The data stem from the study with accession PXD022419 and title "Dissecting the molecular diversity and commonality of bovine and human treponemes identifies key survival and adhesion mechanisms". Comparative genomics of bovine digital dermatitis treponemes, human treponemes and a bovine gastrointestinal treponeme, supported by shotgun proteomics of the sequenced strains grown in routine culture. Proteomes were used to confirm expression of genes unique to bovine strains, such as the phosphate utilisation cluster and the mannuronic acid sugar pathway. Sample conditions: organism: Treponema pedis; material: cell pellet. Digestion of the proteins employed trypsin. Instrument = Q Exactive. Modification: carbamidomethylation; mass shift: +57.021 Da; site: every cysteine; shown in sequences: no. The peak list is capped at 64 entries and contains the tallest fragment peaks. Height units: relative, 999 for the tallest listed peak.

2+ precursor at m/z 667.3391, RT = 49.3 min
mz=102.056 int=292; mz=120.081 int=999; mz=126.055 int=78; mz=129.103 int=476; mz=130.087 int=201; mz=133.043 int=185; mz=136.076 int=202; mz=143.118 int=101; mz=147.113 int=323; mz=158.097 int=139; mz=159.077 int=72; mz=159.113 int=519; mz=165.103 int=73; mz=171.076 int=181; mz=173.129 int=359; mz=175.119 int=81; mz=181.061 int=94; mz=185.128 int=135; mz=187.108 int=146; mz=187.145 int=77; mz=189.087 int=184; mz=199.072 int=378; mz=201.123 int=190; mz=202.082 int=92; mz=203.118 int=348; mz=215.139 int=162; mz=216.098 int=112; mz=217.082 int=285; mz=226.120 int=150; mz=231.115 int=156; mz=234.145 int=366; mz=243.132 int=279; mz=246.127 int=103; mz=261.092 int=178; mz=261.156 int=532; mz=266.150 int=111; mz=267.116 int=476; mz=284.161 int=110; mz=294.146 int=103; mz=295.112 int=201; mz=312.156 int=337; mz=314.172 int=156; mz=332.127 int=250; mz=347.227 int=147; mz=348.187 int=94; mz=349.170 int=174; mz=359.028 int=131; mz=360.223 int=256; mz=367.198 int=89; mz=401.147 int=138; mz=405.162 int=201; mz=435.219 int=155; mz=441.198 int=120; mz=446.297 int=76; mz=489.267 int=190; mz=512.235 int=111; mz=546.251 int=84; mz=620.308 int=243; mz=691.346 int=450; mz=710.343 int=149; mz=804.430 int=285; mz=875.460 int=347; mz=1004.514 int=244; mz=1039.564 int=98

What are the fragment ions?
102.056 imm. E, 120.081 imm. F, 129.103 y1-H2O, 130.087 y1-NH3, 136.076 imm. Y, 147.113 y1, 231.115 b2-CH4SO, 234.145 y2, 267.116 a2, 295.112 b2, 347.227 y3, 446.297 y4, 1039.564 y9

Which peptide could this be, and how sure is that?
M[+15.9949]FTEYSLVLSK
ID confidence: high
Other contenders: none found

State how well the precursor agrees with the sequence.
The m/z should be 667.3390 in theory, so the error is +0.1 ppm.

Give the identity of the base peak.
m/z 120.081 is imm. F: the immonium ion of phenylalanine.

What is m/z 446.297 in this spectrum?
m/z 446.297 corresponds to y4, i.e. the last 4 residues (VLSK), charge 1+.

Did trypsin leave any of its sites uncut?
No.